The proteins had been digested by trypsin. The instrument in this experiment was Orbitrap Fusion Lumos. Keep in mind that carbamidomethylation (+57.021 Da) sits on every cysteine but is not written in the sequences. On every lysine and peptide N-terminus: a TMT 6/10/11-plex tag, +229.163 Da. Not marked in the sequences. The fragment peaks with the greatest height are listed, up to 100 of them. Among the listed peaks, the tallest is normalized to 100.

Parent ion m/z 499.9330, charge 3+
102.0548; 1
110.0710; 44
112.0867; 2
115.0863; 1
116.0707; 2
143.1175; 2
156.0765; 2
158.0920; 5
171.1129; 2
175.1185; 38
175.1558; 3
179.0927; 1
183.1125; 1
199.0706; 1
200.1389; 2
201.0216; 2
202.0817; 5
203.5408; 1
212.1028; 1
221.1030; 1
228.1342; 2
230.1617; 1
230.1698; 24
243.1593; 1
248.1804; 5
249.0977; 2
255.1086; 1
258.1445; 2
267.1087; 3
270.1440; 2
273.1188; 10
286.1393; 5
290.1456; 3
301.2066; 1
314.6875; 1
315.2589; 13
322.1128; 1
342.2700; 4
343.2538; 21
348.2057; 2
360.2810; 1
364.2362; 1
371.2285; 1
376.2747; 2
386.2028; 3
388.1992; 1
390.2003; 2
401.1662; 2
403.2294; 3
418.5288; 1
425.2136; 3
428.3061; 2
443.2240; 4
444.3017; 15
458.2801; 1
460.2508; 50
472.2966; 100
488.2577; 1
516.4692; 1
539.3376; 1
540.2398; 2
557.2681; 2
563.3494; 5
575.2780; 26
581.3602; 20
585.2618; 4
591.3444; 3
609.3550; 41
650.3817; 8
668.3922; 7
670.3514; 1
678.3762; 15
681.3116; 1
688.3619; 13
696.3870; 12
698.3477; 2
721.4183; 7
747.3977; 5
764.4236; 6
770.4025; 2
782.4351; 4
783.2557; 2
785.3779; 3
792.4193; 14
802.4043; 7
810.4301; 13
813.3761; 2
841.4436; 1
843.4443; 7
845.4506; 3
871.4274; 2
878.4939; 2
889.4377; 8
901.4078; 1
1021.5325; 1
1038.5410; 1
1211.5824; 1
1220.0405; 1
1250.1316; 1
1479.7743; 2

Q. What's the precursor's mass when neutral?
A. First m/z − 1.00728, then × 3: 1496.777 Da.

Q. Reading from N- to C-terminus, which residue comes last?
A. R, arginine.

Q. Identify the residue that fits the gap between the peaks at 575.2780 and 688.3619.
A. The separation is 113.0839, consistent with leucine or isoleucine (L/I) at residue mass 113.0841.

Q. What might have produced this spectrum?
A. IEHSNLDGLDR [0.99]

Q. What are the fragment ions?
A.
  102.0548 E immonium
  110.0710 H immonium
  112.0867 R-NH3 immonium
  143.1175 internal GL-CO
  158.0920 y1-NH3
  171.1129 internal GL
  175.1185 y1
  200.1389 internal NL-CO
  202.0817 internal SN
  228.1342 internal NL
  230.1698 cleaved tag
  249.0977 internal EH-H2O
  267.1087 internal EH
  273.1188 y2-NH3
  286.1393 internal LDG
  290.1456 y2
  315.2589 a1
  343.2538 b1
  386.2028 y3-NH3
  401.1662 internal DGLD
  403.2294 y3
  443.2240 y4-NH3
  444.3017 a2
  460.2508 y4
  472.2966 b2
  557.2681 y5-H2O
  575.2780 y5
  581.3602 a3
  591.3444 b3-H2O
  609.3550 b3
  668.3922 a4
  670.3514 y6-H2O
  678.3762 b4-H2O
  688.3619 y6
  696.3870 b4
  782.4351 a5
  785.3779 y7-NH3
  792.4193 b5-H2O
  802.4043 y7
  810.4301 b5
  871.4274 y8-H2O
  889.4377 y8
  1038.5410 b7

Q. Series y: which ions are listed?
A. y1, y2, y3, y4, y5, y6, y7 and y8.

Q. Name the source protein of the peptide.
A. Low-density lipoprotein receptor-related protein 2 (Lrp2, A2ARV4), residues 893 to 903.

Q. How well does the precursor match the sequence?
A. From the calculated m/z, 499.9335, an error of -1.0 ppm follows.

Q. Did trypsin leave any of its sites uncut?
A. No site was missed.